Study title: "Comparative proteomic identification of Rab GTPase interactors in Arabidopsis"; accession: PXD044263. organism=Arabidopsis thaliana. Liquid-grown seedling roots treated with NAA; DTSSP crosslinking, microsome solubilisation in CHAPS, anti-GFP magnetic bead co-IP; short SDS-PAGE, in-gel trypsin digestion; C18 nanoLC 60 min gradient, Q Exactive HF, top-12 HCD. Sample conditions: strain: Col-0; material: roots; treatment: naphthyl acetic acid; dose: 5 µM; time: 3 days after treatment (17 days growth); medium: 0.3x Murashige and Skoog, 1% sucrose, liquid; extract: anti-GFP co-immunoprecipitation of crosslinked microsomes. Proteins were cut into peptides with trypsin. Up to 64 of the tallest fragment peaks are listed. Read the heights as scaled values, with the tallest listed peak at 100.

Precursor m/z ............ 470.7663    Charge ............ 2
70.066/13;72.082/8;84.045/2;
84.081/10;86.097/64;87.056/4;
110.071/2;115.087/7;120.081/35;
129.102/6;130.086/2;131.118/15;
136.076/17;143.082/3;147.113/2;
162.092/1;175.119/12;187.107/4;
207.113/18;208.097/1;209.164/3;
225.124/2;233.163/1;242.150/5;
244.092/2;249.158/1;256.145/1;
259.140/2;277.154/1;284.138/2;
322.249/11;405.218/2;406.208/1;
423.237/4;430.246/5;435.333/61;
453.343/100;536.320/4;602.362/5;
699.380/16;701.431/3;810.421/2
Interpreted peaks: 84.045 is imm(Q-NH3), 86.097 is imm(L/I), 120.081 is imm(F), 136.076 is imm(Y), 175.119 is y1, 225.124 is b2-NH3, 242.150 is b2, 259.140 is y2-NH3, 405.218 is b3, 406.208 is y3-NH3, 423.237 is y3, 536.320 is y4, 699.380 is y5, 810.421 is y6-NH3
Assignment: LQYLFTR, 98%
Modifications: none
Elemental formula: C45H69N11O11
Theoretical neutral mass: 939.5178 Da
Matched intensity: 37%
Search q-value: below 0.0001
Measured neutral mass: 939.518 Da